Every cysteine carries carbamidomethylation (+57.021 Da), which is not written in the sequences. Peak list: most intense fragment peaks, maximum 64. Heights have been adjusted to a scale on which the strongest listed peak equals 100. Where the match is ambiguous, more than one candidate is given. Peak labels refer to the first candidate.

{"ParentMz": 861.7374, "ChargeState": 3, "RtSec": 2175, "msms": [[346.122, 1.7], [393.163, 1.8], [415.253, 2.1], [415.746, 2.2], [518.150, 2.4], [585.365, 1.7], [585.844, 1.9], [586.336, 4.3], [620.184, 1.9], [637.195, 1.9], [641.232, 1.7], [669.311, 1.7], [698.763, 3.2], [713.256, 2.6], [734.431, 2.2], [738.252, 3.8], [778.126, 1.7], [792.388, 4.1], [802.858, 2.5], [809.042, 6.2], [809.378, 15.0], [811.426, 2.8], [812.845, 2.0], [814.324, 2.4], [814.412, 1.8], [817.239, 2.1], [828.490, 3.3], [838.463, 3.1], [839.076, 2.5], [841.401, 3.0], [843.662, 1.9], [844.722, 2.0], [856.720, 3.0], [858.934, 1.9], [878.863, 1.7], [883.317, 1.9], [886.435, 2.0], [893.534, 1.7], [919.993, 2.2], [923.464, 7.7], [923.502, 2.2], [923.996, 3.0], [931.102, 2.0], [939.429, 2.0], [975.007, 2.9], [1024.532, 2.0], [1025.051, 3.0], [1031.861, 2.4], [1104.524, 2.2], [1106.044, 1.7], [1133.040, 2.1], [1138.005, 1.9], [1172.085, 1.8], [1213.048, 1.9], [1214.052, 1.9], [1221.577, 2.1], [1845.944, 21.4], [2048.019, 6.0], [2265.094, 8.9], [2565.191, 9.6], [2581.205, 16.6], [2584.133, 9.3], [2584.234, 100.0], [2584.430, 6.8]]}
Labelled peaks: y8 at 828.490, y17 at 1845.944, y17++ at 923.464, y19 at 2048.019, y19++ at 1024.532, y20++ at 1104.524, y21 at 2265.094, y21++ at 1133.040, y22++ at 1213.048, y22+++ at 809.042, b6 at 637.195, b7 at 738.252, b5-H2O at 518.150, y22+++ M+1 at 809.378
First choice: ASCGCTTPQ(+0.98)FSTDPIMPGKSAQIK (prob. 70%)
Measured neutral mass: 2582.190 Da

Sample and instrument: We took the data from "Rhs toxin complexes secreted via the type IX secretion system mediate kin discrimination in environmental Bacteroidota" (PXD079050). The sample material stems from Chryseobacterium nematophagum. The sample: material: culture supernatant (secreted proteins); genotype: wild type; time: overnight culture; extract: TCA precipitation. Protein cleavage by trypsin. MS used: timsTOF HT.